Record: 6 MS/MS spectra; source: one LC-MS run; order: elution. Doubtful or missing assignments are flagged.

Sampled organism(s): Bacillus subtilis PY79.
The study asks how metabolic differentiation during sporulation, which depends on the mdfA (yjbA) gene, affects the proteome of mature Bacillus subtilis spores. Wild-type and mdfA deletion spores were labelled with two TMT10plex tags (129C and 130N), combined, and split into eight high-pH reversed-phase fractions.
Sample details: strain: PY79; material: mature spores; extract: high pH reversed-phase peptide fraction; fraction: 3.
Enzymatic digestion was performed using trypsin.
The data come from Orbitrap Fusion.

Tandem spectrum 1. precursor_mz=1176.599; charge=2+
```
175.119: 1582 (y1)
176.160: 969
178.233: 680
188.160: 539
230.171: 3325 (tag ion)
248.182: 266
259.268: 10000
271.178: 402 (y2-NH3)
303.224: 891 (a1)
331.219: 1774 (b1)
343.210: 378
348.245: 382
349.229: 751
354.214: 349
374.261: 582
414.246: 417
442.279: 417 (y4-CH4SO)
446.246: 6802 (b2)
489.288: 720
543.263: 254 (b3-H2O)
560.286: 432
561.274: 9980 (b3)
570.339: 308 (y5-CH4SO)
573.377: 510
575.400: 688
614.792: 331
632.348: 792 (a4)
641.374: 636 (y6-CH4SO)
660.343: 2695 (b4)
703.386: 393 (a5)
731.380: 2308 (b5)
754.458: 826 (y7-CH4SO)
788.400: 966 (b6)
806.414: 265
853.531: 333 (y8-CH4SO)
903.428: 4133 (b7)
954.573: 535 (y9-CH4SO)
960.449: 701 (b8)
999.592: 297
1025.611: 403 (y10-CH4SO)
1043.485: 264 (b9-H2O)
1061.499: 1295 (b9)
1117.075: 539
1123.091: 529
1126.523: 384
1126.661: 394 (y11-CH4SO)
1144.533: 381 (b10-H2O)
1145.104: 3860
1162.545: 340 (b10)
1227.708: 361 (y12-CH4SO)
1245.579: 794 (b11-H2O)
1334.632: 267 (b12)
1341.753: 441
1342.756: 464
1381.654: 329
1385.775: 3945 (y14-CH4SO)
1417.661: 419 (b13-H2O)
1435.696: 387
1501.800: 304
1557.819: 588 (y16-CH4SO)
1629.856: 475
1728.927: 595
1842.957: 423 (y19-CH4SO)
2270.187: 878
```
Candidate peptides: {"[+229.1629]-TN[+0.9840]DVAGDGTTTATVLAQAM[+15.9949]IR": "99%"}

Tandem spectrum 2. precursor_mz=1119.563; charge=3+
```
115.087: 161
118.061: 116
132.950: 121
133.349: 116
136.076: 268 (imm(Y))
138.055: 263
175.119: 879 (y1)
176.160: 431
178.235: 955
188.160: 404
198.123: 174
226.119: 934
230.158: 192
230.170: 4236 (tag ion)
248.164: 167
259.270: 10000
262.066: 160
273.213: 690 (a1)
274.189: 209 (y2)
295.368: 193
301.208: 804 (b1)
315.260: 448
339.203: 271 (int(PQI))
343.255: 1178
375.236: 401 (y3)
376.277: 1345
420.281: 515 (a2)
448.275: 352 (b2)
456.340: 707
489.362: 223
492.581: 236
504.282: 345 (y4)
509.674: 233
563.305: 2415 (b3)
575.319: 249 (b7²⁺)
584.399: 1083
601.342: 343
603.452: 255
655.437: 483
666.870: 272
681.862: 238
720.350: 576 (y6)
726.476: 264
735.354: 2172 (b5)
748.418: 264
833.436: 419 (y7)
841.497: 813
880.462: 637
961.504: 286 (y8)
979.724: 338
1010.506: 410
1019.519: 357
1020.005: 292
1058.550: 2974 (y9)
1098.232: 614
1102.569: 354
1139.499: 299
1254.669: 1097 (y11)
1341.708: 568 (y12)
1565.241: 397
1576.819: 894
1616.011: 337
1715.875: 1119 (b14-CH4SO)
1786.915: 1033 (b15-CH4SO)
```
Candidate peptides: {"[+229.1629]-AFDGDK[+229.1629]GPNTGGM[+15.9949]GAYSPVPQISEETVR via the M+2 peak": "85%", "[+229.1629]-AFDGDK[+229.1629]GPN[+0.9840]TGGM[+15.9949]GAYSPVPQISEETVR via the M+1 peak": "10%"}

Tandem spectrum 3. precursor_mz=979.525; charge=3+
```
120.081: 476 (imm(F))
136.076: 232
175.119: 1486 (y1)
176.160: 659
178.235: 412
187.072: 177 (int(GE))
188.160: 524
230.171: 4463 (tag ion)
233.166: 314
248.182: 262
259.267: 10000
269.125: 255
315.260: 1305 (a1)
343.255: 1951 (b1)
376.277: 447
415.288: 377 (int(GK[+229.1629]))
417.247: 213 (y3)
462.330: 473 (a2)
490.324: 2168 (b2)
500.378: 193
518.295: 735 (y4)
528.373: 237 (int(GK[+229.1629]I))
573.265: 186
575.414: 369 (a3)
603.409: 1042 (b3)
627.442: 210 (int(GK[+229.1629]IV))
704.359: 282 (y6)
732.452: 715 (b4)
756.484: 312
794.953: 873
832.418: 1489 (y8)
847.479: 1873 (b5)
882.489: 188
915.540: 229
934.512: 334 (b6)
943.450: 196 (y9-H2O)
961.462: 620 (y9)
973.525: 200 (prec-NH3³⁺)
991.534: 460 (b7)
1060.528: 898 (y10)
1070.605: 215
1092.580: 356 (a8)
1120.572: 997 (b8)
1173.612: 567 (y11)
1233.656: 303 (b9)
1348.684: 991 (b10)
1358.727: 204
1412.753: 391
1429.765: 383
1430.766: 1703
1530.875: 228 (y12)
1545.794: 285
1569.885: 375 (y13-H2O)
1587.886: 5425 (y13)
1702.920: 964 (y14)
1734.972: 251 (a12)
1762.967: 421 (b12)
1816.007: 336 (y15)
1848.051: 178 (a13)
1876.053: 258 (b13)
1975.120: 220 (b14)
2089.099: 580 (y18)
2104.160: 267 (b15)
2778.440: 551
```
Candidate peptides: {"[+229.1629]-LFIEDSGELN[+0.9840]GK[+229.1629]IVEGAGETLER via the M+1 peak": "90%"}

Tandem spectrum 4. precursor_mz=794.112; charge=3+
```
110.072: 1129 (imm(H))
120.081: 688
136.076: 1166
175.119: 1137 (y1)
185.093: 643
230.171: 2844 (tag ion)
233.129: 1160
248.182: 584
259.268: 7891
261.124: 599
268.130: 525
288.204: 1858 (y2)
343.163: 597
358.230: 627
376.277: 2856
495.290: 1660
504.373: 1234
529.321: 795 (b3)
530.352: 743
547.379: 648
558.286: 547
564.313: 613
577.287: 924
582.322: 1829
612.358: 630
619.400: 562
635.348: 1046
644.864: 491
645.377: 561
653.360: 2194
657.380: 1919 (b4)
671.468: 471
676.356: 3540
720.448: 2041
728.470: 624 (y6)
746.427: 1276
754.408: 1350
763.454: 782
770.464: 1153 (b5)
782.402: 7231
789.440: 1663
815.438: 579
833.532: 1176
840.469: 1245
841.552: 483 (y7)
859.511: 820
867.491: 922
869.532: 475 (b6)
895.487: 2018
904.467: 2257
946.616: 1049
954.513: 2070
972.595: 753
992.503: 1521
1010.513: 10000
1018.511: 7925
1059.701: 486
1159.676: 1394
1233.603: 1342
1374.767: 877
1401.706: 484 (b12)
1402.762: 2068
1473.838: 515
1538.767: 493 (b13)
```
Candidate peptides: {"[+229.1629]-EGIQLVSGGTDN[+0.9840]HLILVDLR via the M+1 peak": "75%", "[+229.1629]-EGIQLVSGGTDNHLILVDLR via the M+2 peak": "10%"}

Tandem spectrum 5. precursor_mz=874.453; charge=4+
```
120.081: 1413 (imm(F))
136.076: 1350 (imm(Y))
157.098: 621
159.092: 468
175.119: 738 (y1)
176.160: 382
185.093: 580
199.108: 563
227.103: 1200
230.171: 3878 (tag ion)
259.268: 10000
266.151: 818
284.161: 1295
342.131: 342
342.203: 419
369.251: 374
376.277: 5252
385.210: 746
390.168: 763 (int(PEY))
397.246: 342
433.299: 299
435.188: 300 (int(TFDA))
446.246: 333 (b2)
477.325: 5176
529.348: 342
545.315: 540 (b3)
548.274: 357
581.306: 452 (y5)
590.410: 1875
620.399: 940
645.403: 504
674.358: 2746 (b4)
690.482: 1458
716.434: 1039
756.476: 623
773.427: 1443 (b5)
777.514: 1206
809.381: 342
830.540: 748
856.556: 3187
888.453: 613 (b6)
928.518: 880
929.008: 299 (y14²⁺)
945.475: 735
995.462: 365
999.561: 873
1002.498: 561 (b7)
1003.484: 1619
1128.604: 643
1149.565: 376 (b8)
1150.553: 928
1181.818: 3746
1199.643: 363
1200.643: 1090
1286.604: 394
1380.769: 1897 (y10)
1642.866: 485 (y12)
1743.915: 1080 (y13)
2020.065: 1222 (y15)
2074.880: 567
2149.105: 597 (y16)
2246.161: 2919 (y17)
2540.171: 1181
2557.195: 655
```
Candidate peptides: {"[+229.1629]-ESVEVN[+0.9840]NFVPEYLTFDAEK[+229.1629]LEGTFTR via the M+1 peak": "80%", "[+229.1629]-ESVEVN[+0.9840]N[+0.9840]FVPEYLTFDAEK[+229.1629]LEGTFTR": "5%"}

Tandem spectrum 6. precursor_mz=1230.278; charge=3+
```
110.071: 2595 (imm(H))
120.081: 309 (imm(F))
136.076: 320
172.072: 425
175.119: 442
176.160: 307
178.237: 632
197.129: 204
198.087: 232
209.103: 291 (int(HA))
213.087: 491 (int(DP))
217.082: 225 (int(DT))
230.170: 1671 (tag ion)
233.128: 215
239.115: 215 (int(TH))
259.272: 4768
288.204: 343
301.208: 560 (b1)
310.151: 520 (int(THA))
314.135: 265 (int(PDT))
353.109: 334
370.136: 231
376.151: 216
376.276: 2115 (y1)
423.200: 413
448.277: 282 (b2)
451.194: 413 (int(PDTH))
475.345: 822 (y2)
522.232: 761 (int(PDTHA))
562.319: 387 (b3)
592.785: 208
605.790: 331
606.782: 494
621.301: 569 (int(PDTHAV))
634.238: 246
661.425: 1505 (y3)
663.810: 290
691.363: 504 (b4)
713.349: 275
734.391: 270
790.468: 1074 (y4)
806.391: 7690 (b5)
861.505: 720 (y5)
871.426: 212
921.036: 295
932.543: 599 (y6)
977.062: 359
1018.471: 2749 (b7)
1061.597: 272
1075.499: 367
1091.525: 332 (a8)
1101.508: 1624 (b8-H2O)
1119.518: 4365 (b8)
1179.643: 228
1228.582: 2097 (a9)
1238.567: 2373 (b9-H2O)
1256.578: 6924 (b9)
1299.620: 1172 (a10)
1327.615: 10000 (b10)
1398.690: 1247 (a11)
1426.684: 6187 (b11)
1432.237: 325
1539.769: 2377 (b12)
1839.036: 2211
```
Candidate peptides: {"[+229.1629]-AFNEDPDTHAVIMIGEIGGTAEEEAAEWVK[+229.1629] via the M+1 peak": "99%"}